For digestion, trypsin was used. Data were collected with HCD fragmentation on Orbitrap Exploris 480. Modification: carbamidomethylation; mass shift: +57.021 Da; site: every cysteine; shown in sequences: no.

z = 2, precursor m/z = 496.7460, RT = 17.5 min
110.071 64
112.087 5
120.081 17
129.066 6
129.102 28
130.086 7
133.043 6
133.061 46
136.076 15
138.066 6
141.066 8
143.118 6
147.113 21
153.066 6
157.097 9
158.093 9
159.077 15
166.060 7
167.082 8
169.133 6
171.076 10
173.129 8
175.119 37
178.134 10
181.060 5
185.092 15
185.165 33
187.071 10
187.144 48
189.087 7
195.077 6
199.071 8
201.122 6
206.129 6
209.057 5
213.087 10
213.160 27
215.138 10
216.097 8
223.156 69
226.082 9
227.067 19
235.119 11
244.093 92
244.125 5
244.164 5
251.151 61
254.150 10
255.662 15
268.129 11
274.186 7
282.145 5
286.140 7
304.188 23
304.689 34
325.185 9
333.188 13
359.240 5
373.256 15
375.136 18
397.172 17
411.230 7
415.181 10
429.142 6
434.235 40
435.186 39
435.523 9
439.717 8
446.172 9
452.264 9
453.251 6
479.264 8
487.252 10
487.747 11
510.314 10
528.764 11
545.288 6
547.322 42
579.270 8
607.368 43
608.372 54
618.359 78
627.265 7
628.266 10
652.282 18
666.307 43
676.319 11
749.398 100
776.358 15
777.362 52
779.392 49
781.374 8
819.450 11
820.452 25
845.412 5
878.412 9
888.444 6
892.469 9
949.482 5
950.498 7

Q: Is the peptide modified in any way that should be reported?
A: The answer is no.

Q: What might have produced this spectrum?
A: DQMAITGTR (confident, 99%)

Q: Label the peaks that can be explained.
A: 112.087 is imm(R-NH3), 158.093 is y1-NH3, 175.119 is y1, 216.097 is a2, 226.082 is b2-H2O, 227.067 is b2-NH3, 244.093 is b2, 333.188 is y3, 375.136 is b3, 429.142 is b4-NH3, 434.235 is y4, 446.172 is b4, 547.322 is y5, 618.359 is y6, 749.398 is y7
Probable second peptide in the scan: HLPSTEPDPHVVR (3+), giving 251.151 is b2, 274.186 is y2, 373.256 is y3, 510.314 is y4, 607.368 is y5, 819.450 is y7